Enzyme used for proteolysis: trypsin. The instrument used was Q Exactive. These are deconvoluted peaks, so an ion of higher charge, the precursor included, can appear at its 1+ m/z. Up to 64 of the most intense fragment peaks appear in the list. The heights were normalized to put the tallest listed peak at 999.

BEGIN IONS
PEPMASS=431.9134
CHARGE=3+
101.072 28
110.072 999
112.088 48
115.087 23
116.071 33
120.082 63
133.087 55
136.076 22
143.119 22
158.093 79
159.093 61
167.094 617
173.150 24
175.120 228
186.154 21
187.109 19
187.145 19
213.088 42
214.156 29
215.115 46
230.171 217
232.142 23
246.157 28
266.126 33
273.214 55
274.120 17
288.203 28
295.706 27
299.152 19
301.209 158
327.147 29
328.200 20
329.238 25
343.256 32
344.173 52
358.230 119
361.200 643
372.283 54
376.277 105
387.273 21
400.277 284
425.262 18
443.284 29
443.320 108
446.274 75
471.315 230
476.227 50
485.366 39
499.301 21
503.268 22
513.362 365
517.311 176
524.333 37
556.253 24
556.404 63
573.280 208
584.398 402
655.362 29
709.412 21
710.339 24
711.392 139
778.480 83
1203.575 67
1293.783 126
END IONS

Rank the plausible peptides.
[TMT6plex]-AVLAHPDWR
Probability correct: 0.99

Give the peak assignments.
175.120: y1
361.200: y2
476.227: y3
573.280: y4
710.339: y5
301.209: b1
400.277: b2
513.362: b3
584.398: b4
158.093: y1-NH3
344.173: y2-NH3
556.253: y4-NH3
273.214: a1
372.283: a2
485.366: a3
556.404: a4
213.088: internal PD
110.072: imm(H)
112.088: imm(R-NH3)
159.093: imm(W)
230.171: intact tag

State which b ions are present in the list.
b1, b2, b3 and b4.